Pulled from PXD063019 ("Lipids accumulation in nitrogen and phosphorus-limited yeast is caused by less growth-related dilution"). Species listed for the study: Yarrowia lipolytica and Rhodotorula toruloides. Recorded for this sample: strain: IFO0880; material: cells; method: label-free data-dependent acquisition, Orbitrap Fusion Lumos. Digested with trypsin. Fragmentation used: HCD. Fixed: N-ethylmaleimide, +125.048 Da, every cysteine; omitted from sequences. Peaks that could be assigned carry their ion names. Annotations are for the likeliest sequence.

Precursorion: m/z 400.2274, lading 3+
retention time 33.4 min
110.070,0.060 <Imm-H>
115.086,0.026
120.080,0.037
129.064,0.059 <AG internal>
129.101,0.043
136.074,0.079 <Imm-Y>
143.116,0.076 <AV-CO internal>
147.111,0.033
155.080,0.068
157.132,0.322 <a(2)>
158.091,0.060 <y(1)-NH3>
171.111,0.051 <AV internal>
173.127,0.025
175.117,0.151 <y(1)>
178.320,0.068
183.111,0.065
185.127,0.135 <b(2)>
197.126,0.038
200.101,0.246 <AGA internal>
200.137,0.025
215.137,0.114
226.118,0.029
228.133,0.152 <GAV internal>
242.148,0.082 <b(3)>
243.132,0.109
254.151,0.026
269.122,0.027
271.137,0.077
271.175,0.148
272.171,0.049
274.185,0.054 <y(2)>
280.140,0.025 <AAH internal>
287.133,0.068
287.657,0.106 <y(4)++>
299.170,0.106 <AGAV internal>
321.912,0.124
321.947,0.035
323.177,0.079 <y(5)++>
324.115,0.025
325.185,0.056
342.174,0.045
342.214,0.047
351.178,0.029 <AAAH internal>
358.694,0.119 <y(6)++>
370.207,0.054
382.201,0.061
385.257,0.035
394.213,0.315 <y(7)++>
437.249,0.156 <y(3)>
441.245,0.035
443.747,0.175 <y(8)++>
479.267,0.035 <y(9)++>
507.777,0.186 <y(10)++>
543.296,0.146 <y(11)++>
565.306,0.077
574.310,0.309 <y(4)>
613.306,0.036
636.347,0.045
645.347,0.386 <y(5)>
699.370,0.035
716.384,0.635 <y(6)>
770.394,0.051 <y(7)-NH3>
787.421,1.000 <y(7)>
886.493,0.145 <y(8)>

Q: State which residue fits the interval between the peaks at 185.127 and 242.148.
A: The residue mass of glycine (G) is 57.021, which matches the gap of 57.021.

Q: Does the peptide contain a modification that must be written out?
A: Modifications to report: none.

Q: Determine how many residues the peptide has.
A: 12 amino acid residues.

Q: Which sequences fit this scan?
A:
* IAGAVAAAHYVR, confident, 99%